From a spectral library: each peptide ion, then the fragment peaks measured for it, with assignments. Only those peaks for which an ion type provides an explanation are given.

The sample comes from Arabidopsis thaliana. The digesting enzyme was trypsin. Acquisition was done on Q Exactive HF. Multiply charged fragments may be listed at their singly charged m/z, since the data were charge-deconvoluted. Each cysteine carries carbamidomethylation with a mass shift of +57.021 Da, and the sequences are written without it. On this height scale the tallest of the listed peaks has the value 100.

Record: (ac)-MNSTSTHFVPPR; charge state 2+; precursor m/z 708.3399
    120.081   43 <immonium F>
    174.059   10 <b1>
    175.119   20 <y1>
    272.170   15 <y2>
    288.102   9 <b2>
    294.182   8 <internal VPP>
    352.197   4 <y3-NH3>
    369.224   100 <y3>
    376.713   9 <y6++>
    468.293   12 <y4>
    615.363   20 <y5>
    621.814   13 <y11++>
    699.336   10 <parent-H2O++>
    699.832   11 <parent-NH3++>
    752.422   10 <y6>
    801.320   10 <b7>
    853.466   10 <y7>
    940.499   13 <y8>
    948.384   16 <b8>
    1041.543   11 <y9>
    1047.457   29 <b9>
    1128.588   11 <y10>
Est. probability: 0.99

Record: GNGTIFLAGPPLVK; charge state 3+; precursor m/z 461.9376
    120.081   55 <immonium F>
    127.087   12 <internal GP-CO>
    129.066   8 <internal AG>
    129.103   7 <y1-H2O>
    130.086   7 <y1-NH3>
    147.113   12 <y1>
    155.045   13 <b2-NH3>
    155.082   10 <internal GP>
    157.134   6 <internal LA-CO>
    172.072   13 <b2>
    185.129   6 <internal LA>
    211.145   7 <internal PL>
    233.164   18 <internal IF-CO>
    246.183   6 <y2>
    252.135   7 <internal GPP>
    261.161   13 <internal IF>
    308.198   3 <internal PPL>
    312.130   6 <b4-H2O>
    313.115   9 <b4-NH3>
    330.141   3 <b4>
    365.219   11 <internal GPPL>
    407.267   8 <internal PPLV>
    425.216   11 <b5-H2O>
    426.195   11 <b5-NH3>
    456.318   36 <y4>
    553.370   100 <y5>
    572.281   21 <b6-H2O>
    573.273   12 <b6-NH3>
    590.297   7 <b6>
    610.393   95 <y6>
    681.430   96 <y7>
    685.367   8 <b7-H2O>
    794.510   19 <y8>
    941.590   6 <y9>
Est. probability: 0.99